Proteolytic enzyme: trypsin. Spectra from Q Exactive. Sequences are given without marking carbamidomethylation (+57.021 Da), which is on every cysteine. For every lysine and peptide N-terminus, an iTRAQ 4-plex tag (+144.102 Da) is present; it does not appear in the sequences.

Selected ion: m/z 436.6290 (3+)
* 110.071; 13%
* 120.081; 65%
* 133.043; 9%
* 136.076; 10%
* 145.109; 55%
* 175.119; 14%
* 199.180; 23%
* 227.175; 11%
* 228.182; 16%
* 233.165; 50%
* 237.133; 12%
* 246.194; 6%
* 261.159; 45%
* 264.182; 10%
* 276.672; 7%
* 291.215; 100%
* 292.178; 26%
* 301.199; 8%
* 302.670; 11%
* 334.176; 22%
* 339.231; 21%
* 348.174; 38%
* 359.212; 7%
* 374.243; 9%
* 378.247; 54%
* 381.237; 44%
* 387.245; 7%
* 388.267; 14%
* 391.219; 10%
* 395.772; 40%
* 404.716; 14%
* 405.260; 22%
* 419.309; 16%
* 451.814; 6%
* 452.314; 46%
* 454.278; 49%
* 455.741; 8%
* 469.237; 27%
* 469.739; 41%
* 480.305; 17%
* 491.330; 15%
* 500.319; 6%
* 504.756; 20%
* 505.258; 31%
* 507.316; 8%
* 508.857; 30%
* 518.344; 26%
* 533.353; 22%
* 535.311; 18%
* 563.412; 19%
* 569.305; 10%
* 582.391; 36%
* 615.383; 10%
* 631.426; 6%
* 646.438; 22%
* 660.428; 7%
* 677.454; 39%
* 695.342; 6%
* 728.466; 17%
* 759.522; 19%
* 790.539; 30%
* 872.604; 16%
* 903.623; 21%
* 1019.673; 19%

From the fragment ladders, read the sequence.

Precursor: m/z 436.6290; charge: 3+; neutral mass: 1306.865 Da.

Here is the y series, read from the C-terminus and starting from water plus a proton (19.018):
y1 291.215: +272.197 = K(+144.10)
y2 563.412: +272.197 = K(+144.10)
y3 677.454: +114.042 = N
y4 790.539: +113.085 = L/I
y5 903.623: +113.084 = L/I
From the final y ion to the whole peptide (MH+): 404.25 = a gap that fits F + L/I, after taking off the terminal +144.10 (order open)

The b ions, taken from the N-terminus, build up from a proton (1.007):
b1 292.178: +291.171 = F with the terminal +144.10
b2 405.260: +113.082 = L/I
b3 518.344: +113.084 = L/I
b4 631.426: +113.082 = L/I
Remaining mass between the last b ion and MH+ - H2O: 658.44 = a gap (residues unknown)

The sequence assigned to this spectrum is FLLINKK, and its computed mass is 1306.870 Da. The ladders do not distinguish L from I.

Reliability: 99%
What each peak is:
m/z 291.215: y1
m/z 120.081: Imm-F
m/z 145.109: whole tag
m/z 452.314: y5²⁺
m/z 395.772: y4²⁺
m/z 677.454: y3
m/z 508.857: y6²⁺
m/z 790.539: y4
m/z 292.178: b1
m/z 518.344: b3
m/z 405.260: b2
m/z 903.623: y5
m/z 339.231: y3²⁺
m/z 563.412: y2
m/z 264.182: a1
m/z 660.428: y3-NH3
m/z 631.426: b4